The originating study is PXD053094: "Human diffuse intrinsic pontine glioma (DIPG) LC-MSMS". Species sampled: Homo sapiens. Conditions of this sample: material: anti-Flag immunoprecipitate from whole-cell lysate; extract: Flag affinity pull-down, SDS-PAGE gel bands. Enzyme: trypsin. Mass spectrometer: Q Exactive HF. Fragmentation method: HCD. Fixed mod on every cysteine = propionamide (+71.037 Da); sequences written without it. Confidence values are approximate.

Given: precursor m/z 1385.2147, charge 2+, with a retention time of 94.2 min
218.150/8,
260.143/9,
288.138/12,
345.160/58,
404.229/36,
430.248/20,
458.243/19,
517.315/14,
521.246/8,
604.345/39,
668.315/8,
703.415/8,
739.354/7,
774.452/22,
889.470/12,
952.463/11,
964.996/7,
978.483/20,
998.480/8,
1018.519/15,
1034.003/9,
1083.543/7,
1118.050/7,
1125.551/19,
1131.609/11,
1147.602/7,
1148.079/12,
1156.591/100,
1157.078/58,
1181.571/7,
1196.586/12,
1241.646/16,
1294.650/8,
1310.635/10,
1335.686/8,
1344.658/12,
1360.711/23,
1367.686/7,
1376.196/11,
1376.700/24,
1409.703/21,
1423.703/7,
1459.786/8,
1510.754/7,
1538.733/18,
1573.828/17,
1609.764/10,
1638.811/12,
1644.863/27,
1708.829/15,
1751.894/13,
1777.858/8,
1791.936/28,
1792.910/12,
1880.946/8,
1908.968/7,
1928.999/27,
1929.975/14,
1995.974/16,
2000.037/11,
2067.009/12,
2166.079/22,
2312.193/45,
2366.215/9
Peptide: CLGIPNTAHFANVTQIEDAVSLWAK
Est. probability: 99%
Also possible: none
Chemical formula: C124H193N33O37S; Precursor error: +7.0 ppm; Share of listed intensity explained: 81%; Order not shown by the fragments: C1-L2, P5-T7, A24-K25
Annotated peaks: y2 (218.150), a2 (260.143), b2 (288.138), b3 (345.160), y3 (404.229), a4 (430.248), b4 (458.243), y4 (517.315), int PNTAH (521.246), y5 (604.345), int PNTAHF (668.315), y6 (703.415), y7 (774.452), y8 (889.470), y17++ (964.996), b9 (978.483), b18++ (998.480), y9 (1018.519), b19++ (1034.003), b20++ (1083.543), b21-H2O++ (1118.050), b10 (1125.551), y10 (1131.609), y21-H2O++ (1147.602), y21-NH3++ (1148.079), y21++ (1156.591), b11 (1196.586), y23++ (1241.646), b12 (1310.635), y12 (1360.711), precursor-H2O++ (1376.196), precursor-NH3++ (1376.700), b13 (1409.703), y13 (1459.786), b14 (1510.754), y14 (1573.828), b15 (1638.811), y15 (1644.863), b16 (1751.894), y16 (1791.936), b17 (1880.946), y17 (1928.999), b18 (1995.974), y18 (2000.037), b19 (2067.009), b20 (2166.079), y21 (2312.193), b22 (2366.215)